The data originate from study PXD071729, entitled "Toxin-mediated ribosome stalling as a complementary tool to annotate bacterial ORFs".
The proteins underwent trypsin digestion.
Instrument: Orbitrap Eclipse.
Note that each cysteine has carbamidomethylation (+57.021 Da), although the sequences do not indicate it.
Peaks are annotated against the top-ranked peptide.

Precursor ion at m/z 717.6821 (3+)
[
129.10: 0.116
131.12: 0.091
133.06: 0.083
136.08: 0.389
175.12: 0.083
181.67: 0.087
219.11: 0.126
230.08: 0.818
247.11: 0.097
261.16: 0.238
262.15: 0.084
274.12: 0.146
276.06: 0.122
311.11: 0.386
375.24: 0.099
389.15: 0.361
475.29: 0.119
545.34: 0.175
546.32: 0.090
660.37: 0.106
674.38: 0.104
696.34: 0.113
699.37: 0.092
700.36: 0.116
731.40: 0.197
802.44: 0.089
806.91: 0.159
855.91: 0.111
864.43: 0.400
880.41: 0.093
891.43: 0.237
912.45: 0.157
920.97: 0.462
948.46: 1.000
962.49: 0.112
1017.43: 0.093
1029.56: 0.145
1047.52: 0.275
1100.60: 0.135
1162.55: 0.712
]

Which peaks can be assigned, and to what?
  261.16 y2+ +NK
  475.29 y4+ +TI
  546.32 y5+ +A
  674.38 y6+ +Q
  802.44 y7+ +Q
  1029.56 y9+ +NL
  1100.60 y10+ +A
  806.91 y14++
  864.43 y15++ +D
  920.97 y16++ +I
  311.11 b2+ +YM(+15.99)
  129.10 y1-H2O+
  855.91 y15-NH3++
  912.45 y16-NH3++
  247.11 b2-CH4SO+
  136.08 immonium Y

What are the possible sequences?
#1 YM(+15.99)IDFNNHANLQQATINK - almost certain
Looks chimeric with: LCDVGCADGLLSR, 2+, precursor 718.34. Ions: y1+ 175.12, y2+ 262.15, b2+ 274.12, y3+ 375.24, b3+ 389.15, y5+ 545.34, y6+ 660.37, y7+ 731.40, y8+ 891.43, y9+ 948.46, y10+ 1047.52, y11+ 1162.55